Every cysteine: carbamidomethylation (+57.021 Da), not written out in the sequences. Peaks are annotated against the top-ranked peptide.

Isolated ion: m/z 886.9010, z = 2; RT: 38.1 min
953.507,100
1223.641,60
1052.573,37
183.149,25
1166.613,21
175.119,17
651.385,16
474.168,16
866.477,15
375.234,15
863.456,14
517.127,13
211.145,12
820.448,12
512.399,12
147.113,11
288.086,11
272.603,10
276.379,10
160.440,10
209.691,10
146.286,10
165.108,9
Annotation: {"953.507": "y8", "1223.641": "y11", "1052.573": "y9", "1166.613": "y10", "175.119": "y1", "651.385": "y5", "866.477": "y7", "375.234": "y3"}
Shortlist:
1. MDDGMGNVSSQLYSLR (prob. 99%)
Modifications: none | Elemental formula: C72H117N21O27S2 | Precursor error: +0.3 ppm | Matched intensity: 60% | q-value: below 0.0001 | Protein: Uncharacterized protein (Fjoh_0609, A5FMC3) | Protein's organism: Flavobacterium johnsoniae | Measured neutral mass: 1771.787 Da

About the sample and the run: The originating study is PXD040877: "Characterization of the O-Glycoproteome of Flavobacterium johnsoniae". The specimen is from Flavobacterium johnsoniae UW101. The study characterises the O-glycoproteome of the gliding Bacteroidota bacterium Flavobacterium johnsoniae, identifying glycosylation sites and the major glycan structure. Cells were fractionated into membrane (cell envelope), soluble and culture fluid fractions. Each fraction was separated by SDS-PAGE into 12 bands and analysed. enzyme=trypsin. MS used: Orbitrap Fusion Lumos.